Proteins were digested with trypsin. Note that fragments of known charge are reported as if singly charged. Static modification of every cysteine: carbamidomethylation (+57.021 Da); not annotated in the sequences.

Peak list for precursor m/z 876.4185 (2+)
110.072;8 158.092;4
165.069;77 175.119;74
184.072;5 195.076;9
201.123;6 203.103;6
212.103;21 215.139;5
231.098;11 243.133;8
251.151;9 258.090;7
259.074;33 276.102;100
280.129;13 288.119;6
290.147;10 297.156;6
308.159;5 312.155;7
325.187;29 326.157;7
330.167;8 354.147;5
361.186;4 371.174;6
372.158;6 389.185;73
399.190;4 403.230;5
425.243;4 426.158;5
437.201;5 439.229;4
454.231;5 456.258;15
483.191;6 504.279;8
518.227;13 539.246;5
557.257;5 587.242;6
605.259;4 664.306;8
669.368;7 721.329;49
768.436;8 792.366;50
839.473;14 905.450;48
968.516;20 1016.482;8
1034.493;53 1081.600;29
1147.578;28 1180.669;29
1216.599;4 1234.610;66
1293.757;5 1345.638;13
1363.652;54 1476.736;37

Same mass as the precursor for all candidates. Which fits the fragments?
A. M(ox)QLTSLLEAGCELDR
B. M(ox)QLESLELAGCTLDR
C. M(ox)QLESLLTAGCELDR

Candidate B. Matches (b and y ions) = 7 for A, 17 for B and 12 for C.

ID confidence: 0.99
Assignments: 158.092 [y1-NH3], 175.119 [y1], 201.123 [SL internal], 212.103 [b2-CH4SO], 215.139 [TL internal], 243.133 [LE internal], 258.090 [b2-H2O], 259.074 [b2-NH3], 276.102 [b2], 290.147 [y2], 312.155 [LES-H2O internal], 325.187 [b3-CH4SO], 330.167 [LES internal], 361.186 [a3], 371.174 [b3-H2O], 372.158 [b3-NH3], 389.185 [b3], 403.230 [y3], 454.231 [b4-CH4SO], 504.279 [y4], 518.227 [b4], 605.259 [b5], 664.306 [y5], 721.329 [y6], 792.366 [y7], 905.450 [y8], 1016.482 [y9-H2O], 1034.493 [y9], 1147.578 [y10], 1216.599 [y11-H2O], 1234.610 [y11], 1345.638 [y12-H2O], 1363.652 [y12], 1476.736 [y13]